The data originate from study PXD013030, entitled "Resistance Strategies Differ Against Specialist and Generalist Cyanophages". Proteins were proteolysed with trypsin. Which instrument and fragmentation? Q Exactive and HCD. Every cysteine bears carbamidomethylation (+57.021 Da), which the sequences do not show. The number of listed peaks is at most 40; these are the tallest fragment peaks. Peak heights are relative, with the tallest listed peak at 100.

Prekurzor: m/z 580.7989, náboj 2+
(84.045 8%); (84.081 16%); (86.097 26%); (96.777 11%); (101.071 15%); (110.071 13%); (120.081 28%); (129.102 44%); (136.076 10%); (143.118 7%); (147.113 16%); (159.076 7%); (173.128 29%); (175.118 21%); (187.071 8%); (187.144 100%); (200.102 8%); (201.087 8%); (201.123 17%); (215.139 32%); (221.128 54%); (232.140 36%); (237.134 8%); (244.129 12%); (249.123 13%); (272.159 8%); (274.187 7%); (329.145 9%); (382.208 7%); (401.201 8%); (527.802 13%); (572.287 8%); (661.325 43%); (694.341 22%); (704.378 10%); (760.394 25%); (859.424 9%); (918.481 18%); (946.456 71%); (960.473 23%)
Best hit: TLGEVGNSEVR
Est. probability: 99%
PTMs: none
Formula: C47H81N15O19
Precursor error: -0.1 ppm
Backbone bonds with an ion: 6 of 10
Peptide ends: one end was not made by the enzyme
Order not fixed by the main ion series: T1-L2, G6-E9
Ion assignments: 175.118: y1 +R, 274.187: y2 +V, 661.325: y6, 760.394: y7 +V, 946.456: y9 +GE, 215.139: b2 +TL, 272.159: b3 +G, 401.201: b4 +E, 187.144: a2, 572.287: precursor-NH3++, 159.076: int(GE-CO), 187.071: int(GE), 84.045: immonium E-H2O, 86.097: immonium L/I